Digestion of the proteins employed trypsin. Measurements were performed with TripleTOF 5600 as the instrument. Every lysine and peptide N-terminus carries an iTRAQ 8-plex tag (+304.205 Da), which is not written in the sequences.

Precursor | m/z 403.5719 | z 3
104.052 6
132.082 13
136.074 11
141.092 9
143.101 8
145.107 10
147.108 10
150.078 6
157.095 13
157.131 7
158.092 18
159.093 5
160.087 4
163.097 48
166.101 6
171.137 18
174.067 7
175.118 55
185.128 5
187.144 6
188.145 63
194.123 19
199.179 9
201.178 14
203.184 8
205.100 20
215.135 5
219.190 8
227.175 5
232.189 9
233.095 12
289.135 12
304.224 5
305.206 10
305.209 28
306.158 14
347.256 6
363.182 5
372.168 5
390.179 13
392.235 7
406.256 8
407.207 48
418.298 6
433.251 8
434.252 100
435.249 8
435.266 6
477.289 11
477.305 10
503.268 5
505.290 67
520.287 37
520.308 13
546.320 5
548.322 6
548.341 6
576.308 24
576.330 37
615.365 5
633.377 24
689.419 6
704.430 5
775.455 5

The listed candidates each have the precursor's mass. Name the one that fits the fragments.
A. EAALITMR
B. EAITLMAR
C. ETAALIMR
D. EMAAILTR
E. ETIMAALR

Candidate A. Number of matched b and y ions: 10 for A, 4 for B, 4 for C, 3 for D and 3 for E.

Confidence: good, 90%
Peaks accounted for: Imm-M = 104.052; internal AL-28 = 157.131; y_1-17 = 158.092; y_1 = 175.118; internal AL = 185.128; internal LI-28 = 199.179; internal TM-28 = 205.100; internal LI = 227.175; internal TM = 233.095; y_2-17 = 289.135; y_2 = 306.158; y_3-17 = 390.179; a_1 = 406.256; y_3 = 407.207; b_1 = 434.252; a_2 = 477.305; y_4-17 = 503.268; b_2 = 505.290; y_4 = 520.287; a_3 = 548.341; b_3 = 576.330; y_5-18 = 615.365; y_5 = 633.377; b_4 = 689.419; y_7 = 775.455